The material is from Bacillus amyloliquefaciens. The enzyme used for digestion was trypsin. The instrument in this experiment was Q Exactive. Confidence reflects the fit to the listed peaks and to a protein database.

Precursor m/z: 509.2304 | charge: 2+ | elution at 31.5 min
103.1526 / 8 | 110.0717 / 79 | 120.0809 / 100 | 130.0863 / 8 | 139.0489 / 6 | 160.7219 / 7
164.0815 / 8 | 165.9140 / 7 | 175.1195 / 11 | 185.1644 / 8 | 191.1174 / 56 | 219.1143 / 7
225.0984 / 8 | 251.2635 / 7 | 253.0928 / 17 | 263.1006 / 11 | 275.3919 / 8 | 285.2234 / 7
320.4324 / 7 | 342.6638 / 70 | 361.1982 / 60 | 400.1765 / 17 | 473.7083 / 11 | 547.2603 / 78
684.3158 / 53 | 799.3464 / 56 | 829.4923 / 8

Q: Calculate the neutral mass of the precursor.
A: 1016.446 Da, obtained as 2 × (m/z − 1.00728).

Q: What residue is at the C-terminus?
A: Arginine [R].

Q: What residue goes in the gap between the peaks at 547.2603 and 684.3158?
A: The gap equals 137.0555 and corresponds to histidine (H), which has a residue mass of 137.0589.

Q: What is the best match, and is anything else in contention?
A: AFDHGEWR
ID confidence: near certain

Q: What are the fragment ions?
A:
- immonium H, 110.0717
- immonium F, 120.0809
- y1, 175.1195
- a2, 191.1174
- b2, 219.1143
- internal DH-CO, 225.0984
- internal DH, 253.0928
- internal FD, 263.1006
- y5++, 342.6638
- y2, 361.1982
- y6++, 400.1765
- y7++, 473.7083
- y4, 547.2603
- y5, 684.3158
- y6, 799.3464

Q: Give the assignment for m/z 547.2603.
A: m/z 547.2603 is assigned as y4, that is, the last 4 residues (GEWR), charge 1+.

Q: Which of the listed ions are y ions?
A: y1, y2, y4, y5, y6 and y7.

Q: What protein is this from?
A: Aldehyde dehydrogenase (dhaS, A2RH33), residues 93 to 100 (other genes whose proteins hold it: 2).